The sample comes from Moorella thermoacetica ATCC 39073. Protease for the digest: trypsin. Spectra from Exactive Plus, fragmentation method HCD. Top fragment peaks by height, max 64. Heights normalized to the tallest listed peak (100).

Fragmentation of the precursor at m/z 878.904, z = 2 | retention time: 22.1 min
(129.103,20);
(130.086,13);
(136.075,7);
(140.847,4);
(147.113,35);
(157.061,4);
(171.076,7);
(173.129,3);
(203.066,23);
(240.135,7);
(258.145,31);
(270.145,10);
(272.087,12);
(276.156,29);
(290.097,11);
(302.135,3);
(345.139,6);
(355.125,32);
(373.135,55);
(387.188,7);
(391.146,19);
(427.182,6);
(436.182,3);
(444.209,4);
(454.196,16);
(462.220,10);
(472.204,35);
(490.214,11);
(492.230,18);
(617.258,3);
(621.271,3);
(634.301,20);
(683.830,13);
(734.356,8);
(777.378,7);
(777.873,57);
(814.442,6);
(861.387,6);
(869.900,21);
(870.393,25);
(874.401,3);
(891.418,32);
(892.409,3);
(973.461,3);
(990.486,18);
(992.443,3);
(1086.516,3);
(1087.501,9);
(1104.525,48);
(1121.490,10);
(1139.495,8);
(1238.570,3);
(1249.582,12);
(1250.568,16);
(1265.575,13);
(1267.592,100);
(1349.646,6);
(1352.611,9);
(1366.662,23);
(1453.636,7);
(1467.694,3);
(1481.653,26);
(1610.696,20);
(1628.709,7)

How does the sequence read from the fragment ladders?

The precursor is at m/z 878.904, its charge is 2+, and its neutral mass is 1755.793 Da.

y ions: C-terminus first, starting mass water plus a proton (19.018):
y1 147.113: +128.095 = K
y2 276.156: +129.043 = E
y4 492.230: +216.074 = perhaps D + T, or E + S (order unknown)
y5 621.271: +129.041 = E
y6 777.378: +156.107 = R
y7 891.418: +114.040 = N
y8 990.486: +99.068 = V
y9 1104.525: +114.039 = N
y10 1267.592: +163.067 = Y
y11 1366.662: +99.070 = V
y12 1467.694: +101.032 = T
MH+ minus the last y ion: 289.11 = a gap (residues unknown)

The b ions, taken from the N-terminus, build up from a proton (1.007):
b2 203.066: +202.059 = perhaps A + M, or D + S (order unknown)
b3 290.097: +87.031 = S
b4 391.146: +101.049 = T
b5 490.214: +99.068 = V
b(n) 1265.575: +775.361 = a gap (residues unknown)
b(n) 1352.611: +87.036 = S
b(n) 1481.653: +129.042 = E
b(n) 1610.696: +129.043 = E
Delta (MH+ - H2O - last b): 128.09 = K

What the steps support is [202.059]STVYNVNRESEEK; they leave the rest open.

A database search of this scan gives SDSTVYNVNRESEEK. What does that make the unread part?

SD weighs 202.059, for the gap of 202.059.
Total: 1755.791 Da calculated, 1755.793 Da from the precursor.

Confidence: 99%
Explained peaks: 147.11 y1, 276.16 y2, 492.23 y4, 621.27 y5, 777.38 y6, 891.42 y7, 990.49 y8, 1104.53 y9, 1267.59 y10, 634.30 y10++, 1366.66 y11, 683.83 y11++, 1467.69 y12, 734.36 y12++, 777.87 y13++, 203.07 b2, 290.10 b3, 391.15 b4, 490.21 b5, 1265.58 b11, 1352.61 b12, 1481.65 b13, 1610.70 b14, 129.10 y1-H2O, 130.09 y1-NH3, 258.15 y2-H2O, 387.19 y3-H2O, 973.46 y8-NH3, 1086.52 y9-H2O, 1087.50 y9-NH3, 1249.58 y10-H2O, 1250.57 y10-NH3, 1349.65 y11-NH3, 272.09 b3-H2O, 373.14 b4-H2O, 472.20 b5-H2O, 462.22 a5, 869.90 parent-H2O++, 870.39 parent-NH3++, 136.08 imm Y